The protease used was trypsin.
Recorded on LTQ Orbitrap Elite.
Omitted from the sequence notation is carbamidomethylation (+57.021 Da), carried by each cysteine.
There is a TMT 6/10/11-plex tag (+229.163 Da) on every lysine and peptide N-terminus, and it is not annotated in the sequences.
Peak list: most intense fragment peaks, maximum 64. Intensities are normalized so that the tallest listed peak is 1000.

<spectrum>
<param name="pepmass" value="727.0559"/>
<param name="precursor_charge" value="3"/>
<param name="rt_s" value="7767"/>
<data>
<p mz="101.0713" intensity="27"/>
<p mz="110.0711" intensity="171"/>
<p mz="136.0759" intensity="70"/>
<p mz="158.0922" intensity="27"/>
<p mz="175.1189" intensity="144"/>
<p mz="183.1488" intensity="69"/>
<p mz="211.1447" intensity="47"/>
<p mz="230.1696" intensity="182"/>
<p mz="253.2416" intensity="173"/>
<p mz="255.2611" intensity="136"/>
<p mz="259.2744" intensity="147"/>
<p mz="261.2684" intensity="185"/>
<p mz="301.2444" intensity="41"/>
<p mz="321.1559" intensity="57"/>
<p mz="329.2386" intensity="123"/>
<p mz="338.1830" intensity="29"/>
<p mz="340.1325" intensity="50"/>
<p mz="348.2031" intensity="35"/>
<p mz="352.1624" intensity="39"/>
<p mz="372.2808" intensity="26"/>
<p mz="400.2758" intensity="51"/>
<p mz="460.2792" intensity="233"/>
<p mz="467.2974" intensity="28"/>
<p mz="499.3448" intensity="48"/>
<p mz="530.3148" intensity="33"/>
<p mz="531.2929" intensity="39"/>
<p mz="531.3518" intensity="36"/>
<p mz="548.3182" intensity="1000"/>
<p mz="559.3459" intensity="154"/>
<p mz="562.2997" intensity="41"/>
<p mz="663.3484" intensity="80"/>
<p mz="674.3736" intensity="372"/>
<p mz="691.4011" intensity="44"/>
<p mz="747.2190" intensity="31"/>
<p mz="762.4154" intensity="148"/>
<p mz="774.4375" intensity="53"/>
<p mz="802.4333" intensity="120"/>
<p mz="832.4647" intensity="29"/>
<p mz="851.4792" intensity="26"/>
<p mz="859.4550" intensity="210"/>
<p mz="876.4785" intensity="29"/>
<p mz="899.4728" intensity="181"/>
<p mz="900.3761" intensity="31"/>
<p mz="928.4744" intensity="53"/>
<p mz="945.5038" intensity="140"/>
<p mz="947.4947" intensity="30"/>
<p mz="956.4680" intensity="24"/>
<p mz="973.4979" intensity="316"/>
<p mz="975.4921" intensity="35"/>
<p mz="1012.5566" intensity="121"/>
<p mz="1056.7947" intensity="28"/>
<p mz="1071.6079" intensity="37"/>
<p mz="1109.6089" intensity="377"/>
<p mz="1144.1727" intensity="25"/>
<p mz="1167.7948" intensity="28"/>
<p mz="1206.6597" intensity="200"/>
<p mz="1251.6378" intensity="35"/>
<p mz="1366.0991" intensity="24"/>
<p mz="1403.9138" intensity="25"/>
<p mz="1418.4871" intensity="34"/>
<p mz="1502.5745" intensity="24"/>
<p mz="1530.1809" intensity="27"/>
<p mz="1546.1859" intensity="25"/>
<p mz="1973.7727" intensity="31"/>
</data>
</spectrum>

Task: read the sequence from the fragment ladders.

Precursor record: m/z 727.0559 | charge 3+ | neutral mass 2178.146 Da.

Take water plus a proton (19.018) as the start and read the y series from the C-terminus:
y1 175.1189: +156.1011 = R
y2 338.1830: +163.0641 = Y
y4 548.3182: +210.1352 = possibly L/I + P (order not shown)
y5 663.3484: +115.0302 = D
y6 762.4154: +99.0670 = V
y7 899.4728: +137.0574 = H
y8 1012.5566: +113.0838 = L/I
y9 1109.6089: +97.0523 = P
y10 1206.6597: +97.0508 = P
From the last y ion to the whole peptide (MH+): 972.49 = a stretch that the mass alone does not identify

b ladder, read from the N-terminal end, beginning with a proton (1.007):
b1 329.2386: +328.2313 = V with the terminal +229.16
b2 460.2792: +131.0406 = M
b3 559.3459: +99.0667 = V
b4 674.3736: +115.0277 = D
b5 802.4333: +128.0597 = Q
b6 859.4550: +57.0217 = G
b7 973.4979: +114.0429 = N

The steps fix VMVDQGNPPLHVD{210.1352}YR, where a mass stands for residues that they leave open. Any L could be I.

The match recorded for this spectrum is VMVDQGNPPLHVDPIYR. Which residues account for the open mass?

- PI: calculated 210.137, observed 210.1352
Peptide mass: 2178.146 Da (calculated).

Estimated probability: 99%
Peaks accounted for: y1 175.1189; y2 338.1830; y4 548.3182; y5 663.3484; y6 762.4154; y7 899.4728; y8 1012.5566; y9 1109.6089; y10 1206.6597; b1 329.2386; b2 460.2792; b3 559.3459; b4 674.3736; b5 802.4333; b6 859.4550; b7 973.4979; y1-NH3 158.0922; y2-NH3 321.1559; y4-NH3 531.2929; b7-NH3 956.4680; a1 301.2444; a3 531.3518; a5 774.4375; a7 945.5038; int(PL-CO) 183.1488; int(PL) 211.1447; int(PLH) 348.2031; int(HVD) 352.1624; int(PLHVD) 562.2997; immonium Q 101.0713; immonium H 110.0711; immonium Y 136.0759; tag ion 230.1696